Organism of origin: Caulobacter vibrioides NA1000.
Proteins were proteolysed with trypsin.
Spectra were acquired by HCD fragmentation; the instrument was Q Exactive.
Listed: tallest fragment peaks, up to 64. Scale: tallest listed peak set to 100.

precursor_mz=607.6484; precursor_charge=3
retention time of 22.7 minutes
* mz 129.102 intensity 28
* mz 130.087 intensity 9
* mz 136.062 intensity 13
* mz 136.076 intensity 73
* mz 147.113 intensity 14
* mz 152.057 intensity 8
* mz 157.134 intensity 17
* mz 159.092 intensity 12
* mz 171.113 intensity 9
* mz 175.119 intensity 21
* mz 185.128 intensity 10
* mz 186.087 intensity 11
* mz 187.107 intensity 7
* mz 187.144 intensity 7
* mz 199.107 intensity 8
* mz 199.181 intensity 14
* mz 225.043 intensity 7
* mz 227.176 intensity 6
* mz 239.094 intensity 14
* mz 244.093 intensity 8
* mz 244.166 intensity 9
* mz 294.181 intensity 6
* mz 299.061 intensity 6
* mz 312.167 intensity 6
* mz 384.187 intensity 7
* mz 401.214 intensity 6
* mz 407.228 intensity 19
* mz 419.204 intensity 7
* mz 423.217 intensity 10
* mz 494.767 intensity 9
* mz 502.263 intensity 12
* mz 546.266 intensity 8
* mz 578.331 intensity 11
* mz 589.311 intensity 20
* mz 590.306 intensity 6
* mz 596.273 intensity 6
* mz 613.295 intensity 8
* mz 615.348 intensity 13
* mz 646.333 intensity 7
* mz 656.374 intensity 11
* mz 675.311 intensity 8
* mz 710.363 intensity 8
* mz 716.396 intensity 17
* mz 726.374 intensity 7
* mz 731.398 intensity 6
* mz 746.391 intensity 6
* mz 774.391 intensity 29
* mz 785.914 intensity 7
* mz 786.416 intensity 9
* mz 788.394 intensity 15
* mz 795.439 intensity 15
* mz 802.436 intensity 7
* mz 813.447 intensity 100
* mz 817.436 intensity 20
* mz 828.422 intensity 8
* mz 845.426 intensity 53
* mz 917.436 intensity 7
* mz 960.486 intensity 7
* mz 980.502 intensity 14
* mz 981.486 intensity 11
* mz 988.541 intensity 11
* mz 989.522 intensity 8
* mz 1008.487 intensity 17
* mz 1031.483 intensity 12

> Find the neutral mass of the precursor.
1819.923 Da, found by subtracting 1.00728 from the m/z and multiplying the difference by 3.

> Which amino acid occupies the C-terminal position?
R, arginine.

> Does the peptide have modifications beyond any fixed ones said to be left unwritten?
No, nothing to report.

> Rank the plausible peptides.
{"RFDGIGQAYPTLTPER": "high, 99%"}

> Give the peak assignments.
mz,ion
136.076,immonium Y
171.113,internal GI
175.119,y1
186.087,internal GQ
199.107,internal PT
384.187,y3-NH3
401.214,y3
407.228,y7++
419.204,b3
423.217,b8++
502.263,y4
589.311,b5
615.348,y5
646.333,b6
716.396,y6
746.391,a7
774.391,b7
795.439,y7-H2O
813.447,y7
817.436,a8
845.426,b8
980.502,a9
1008.487,b9

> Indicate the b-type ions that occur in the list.
b3, b5, b6, b7, b8 and b9.

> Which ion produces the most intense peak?
m/z: 813.447 | Ion: y7 | Description: the last 7 residues (PTLTPER), charge 1+